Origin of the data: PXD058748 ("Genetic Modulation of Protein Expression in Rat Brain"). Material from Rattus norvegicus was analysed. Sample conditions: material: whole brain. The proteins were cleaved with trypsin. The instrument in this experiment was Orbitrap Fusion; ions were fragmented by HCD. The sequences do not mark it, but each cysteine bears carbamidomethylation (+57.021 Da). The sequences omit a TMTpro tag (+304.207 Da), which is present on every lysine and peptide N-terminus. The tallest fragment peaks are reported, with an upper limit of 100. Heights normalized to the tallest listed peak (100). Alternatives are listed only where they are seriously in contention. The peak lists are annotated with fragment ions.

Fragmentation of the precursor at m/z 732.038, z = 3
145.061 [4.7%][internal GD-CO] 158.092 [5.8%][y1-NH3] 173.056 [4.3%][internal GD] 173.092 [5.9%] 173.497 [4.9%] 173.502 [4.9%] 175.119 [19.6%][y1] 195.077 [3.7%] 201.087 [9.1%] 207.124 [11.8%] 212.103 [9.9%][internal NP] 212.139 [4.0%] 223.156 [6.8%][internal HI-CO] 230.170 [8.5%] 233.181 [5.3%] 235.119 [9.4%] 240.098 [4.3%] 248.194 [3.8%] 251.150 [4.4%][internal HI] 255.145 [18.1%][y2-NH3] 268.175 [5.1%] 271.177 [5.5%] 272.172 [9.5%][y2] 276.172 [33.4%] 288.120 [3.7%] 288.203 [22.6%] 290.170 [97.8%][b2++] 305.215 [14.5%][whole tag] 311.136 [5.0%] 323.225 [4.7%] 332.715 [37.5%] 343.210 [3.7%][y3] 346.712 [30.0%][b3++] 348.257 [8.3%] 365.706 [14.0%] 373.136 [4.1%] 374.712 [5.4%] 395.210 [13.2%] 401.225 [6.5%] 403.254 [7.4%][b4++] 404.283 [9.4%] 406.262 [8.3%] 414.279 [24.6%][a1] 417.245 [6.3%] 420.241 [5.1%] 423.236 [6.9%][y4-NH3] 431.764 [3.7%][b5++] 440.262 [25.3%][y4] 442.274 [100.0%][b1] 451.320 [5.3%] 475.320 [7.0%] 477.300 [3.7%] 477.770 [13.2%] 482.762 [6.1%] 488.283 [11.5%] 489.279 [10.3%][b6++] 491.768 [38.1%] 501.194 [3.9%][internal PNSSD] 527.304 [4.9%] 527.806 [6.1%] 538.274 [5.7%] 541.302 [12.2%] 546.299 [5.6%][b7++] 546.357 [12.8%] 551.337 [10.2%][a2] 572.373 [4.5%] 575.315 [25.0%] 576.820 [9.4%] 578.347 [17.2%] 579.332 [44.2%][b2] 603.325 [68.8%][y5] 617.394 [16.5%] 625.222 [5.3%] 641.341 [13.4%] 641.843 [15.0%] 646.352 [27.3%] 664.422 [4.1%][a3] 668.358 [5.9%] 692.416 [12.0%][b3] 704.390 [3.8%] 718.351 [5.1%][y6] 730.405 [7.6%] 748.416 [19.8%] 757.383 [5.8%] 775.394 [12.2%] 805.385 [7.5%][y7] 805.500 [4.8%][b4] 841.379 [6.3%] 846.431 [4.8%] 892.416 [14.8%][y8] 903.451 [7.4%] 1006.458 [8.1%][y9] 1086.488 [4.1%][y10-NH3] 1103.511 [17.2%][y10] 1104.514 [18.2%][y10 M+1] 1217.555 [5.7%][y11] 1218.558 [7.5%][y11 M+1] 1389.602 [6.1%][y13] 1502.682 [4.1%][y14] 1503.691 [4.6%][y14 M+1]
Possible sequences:
#1 HHIIGDNPNSSDYPAPR (very strong, 99%)
Theoretical neutral mass: 2193.0888 Da
Cleavages seen: 16 of 16
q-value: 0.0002
Source protein: Neurobeachin (Nbea, A0A8I6AP41)
Protein positions: 2767-2783
Protein's organism: Rattus norvegicus
Observed mass: 2193.092 Da
Residues the ladder does not order: none